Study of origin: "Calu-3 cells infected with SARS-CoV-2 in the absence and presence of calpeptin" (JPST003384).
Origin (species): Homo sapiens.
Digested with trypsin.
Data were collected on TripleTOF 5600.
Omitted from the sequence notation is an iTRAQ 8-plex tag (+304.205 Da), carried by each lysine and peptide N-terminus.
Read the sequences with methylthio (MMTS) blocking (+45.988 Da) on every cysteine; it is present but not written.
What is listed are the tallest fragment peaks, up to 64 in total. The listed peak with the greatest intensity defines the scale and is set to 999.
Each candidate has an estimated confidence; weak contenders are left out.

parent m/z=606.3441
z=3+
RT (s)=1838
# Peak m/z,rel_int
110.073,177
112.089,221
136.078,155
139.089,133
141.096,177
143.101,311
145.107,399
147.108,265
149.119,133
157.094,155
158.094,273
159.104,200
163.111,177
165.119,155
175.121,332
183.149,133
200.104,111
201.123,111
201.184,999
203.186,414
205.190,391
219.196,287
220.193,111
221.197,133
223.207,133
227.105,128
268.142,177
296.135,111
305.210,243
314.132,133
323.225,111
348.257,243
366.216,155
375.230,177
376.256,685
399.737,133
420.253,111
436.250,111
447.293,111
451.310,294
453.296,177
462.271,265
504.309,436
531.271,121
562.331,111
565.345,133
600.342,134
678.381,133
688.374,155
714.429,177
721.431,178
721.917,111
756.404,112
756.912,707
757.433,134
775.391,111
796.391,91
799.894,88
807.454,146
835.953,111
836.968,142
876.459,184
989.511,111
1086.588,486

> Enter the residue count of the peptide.
15 residues.

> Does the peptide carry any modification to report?
The answer is no.

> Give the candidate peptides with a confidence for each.
AAGARPLTSPESLSR
Conf.: 99%

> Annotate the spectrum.
112.089,imm. R-NH3
158.094,y1-NH3
175.121,y1
200.104,int(AGA)
348.257,a1
375.230,y3
376.256,b1
447.293,b2
462.271,y4
504.309,b3
565.345,b9 2+
600.342,precursor-H2O 3+
678.381,b11 2+
688.374,y6
714.429,b5-NH3
721.917,b12 2+
775.391,y7
876.459,y8
989.511,y9
1086.588,y10

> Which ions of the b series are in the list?
b1, b2, b3, b9, b11 and b12.

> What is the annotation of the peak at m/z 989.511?
m/z 989.511 is assigned as y9, that is, the last 9 residues (LTSPESLSR), charge 1+.

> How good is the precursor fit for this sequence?
The calculated m/z is 606.3443, so the error is -0.3 ppm.

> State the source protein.
Large proline-rich protein BAG6 (BAG6, P46379), residues 1073 to 1087.